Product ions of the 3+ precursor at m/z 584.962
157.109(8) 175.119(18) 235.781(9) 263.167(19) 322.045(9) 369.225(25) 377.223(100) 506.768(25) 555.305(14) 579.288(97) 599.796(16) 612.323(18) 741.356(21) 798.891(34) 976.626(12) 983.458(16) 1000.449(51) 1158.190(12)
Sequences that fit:
#1 RGGVANGESGDVERPPR | 0.99
Molecular formula: C70H117N27O26
Monoisotopic mass: 1751.8663 Da
Protein's organism: Arabidopsis thaliana
Observed mass: 1751.864 Da
Order not fixed by the main ion series: G2-N6, S9-D11, V12-E13
Explained peaks: 377.223 y_6^2; 579.288 p-NH3^3; 1000.449 b_11; 798.891 y_16^2; 369.225 y_3; 506.768 y_9^2; 263.167 y_4^2; 612.323 b_7; 175.119 y_1; 599.796 y_11^2; 555.305 b_6; 157.109 y_1-H2O

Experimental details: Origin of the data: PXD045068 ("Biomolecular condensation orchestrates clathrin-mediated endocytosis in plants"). Sampled organism(s): Arabidopsis thaliana. PSB-D Arabidopsis cell suspension cultures expressing AtEH1-linker-TurboID; biotinylated proteins streptavidin-enriched and digested; LC-MS/MS on Q Exactive; Mascot search; enrichment scored against unrelated-bait TurboID datasets. Protease used: trypsin. MS used: Q Exactive.